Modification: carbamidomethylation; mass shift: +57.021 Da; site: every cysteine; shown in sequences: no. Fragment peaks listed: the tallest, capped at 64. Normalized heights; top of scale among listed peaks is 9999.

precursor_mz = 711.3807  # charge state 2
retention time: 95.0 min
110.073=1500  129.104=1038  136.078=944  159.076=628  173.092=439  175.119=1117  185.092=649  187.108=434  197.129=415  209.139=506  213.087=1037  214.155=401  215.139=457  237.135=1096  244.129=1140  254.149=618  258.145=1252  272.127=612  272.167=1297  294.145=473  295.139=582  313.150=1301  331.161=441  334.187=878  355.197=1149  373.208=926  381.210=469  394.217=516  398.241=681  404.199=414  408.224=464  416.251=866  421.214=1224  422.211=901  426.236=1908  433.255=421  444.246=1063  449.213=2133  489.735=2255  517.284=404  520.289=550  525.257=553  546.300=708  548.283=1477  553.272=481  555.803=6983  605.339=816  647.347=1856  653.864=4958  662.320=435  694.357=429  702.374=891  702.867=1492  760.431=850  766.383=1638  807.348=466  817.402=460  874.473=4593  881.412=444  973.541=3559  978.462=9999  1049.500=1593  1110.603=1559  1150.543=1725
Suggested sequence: DPVHVNITGGGVTR
Conf.: high
Competing matches: none
Modifications: none | Chemical formula: C60H100N20O20 | Calculated mass: 1420.7423 Da | Precursor mass error: +3.2 ppm | Intensity explained: 52% | Bonds covered: 9 of 13 | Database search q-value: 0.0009 | Measured neutral mass: 1420.747 Da | Cleavage: one end was not made by the enzyme | Stretches of unproven order: G9-T13
Fragment assignments: imm(H) at 110.073; TG internal at 159.076; y1+ at 175.119; a2+ at 185.092; PV internal at 197.129; VH-CO internal at 209.139; b2+ at 213.087; IT internal at 215.139; VH internal at 237.135; GVT internal at 258.145; b3-H2O+ at 294.145; PVH internal at 334.187; PVHV internal at 433.255; b4+ at 449.213; a5+ at 520.289; y6+ at 546.300; b5+ at 548.283; y11++ at 555.803; y12++ at 605.339; y7+ at 647.347; y13++ at 653.864; b6+ at 662.320; p-H2O++ at 702.374; p-NH3++ at 702.867; y8+ at 760.431; y9+ at 874.473; y10+ at 973.541; y11+ at 1110.603

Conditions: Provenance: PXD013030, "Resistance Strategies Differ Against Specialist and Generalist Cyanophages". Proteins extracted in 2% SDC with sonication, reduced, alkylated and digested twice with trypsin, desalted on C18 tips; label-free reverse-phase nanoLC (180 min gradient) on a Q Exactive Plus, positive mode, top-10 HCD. Sample conditions: organism: Synechococcus; treatment: cyanophage infection. Digestion was done with trypsin. Frag. method: HCD.